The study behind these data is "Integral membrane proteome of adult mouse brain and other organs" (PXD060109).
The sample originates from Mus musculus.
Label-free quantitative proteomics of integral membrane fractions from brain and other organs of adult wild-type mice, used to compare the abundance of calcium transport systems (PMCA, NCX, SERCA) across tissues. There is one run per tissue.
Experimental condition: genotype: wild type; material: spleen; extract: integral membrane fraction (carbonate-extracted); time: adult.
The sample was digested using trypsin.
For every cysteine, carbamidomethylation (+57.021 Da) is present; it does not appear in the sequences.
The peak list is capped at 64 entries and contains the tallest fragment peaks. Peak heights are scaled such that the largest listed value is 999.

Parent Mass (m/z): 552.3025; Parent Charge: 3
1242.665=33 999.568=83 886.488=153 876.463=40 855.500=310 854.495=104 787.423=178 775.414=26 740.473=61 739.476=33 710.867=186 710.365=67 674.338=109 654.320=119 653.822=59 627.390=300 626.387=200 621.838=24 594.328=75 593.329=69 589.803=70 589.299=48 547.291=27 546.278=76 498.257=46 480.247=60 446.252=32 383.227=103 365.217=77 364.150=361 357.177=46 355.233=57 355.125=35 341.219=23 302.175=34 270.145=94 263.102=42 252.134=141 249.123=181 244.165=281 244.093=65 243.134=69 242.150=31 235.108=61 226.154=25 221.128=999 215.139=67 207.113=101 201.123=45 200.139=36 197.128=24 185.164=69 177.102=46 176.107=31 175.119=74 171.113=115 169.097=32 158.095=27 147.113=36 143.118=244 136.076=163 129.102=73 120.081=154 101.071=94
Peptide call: AVLEDGALVLQYHAR
Match confidence: 99%
Modifications: none; Theoretical neutral mass: 1653.8839 Da; Error: +1.1 ppm; Intensity explained: 20%; Cleavages seen: 8 of 14; Protein: Torsin-4A (Tor4a, Q8BH02); Precursor neutral mass: 1653.886 Da; Residues the ladder does not order: A1-V2, L3-E4, D5-A7, Y12-A14
Matched peaks: a2 143.12; y6 787.42; immonium Y 136.08; y7 886.49; b2 171.11; y5 674.34; immonium Q 101.07; y8 999.57; y4 546.28; y1 175.12; y11 1242.67; y1-NH3 158.10; y11++ 621.84